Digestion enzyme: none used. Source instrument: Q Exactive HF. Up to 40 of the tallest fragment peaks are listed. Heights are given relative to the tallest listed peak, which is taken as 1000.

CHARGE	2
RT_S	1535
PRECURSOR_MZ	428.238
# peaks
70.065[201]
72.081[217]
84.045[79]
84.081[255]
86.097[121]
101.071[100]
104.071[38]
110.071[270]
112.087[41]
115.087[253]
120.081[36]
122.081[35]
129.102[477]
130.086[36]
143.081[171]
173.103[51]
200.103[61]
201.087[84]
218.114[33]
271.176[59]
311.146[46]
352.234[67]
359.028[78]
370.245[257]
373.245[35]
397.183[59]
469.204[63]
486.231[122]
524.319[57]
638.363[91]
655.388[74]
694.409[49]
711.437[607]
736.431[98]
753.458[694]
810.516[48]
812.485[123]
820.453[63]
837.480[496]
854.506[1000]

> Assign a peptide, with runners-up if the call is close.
{"AAKVPGNQA": "99%"}

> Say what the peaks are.
70.065,P immonium
72.081,V immonium
84.045,Q-NH3 immonium
84.081,K-NH3 immonium
101.071,Q immonium
115.087,a2
143.081,b2
200.103,y2-H2O
201.087,y2-NH3
218.114,y2
271.176,b3
352.234,b4-H2O
370.245,b4
397.183,int PGNQ
469.204,y5-NH3
486.231,y5
524.319,b6
638.363,b7

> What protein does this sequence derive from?
Chromodomain-helicase-DNA-binding protein 8 (CHD8, Q9HCK8, Homo sapiens), residues 225 to 233.

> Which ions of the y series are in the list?
y2 and y5.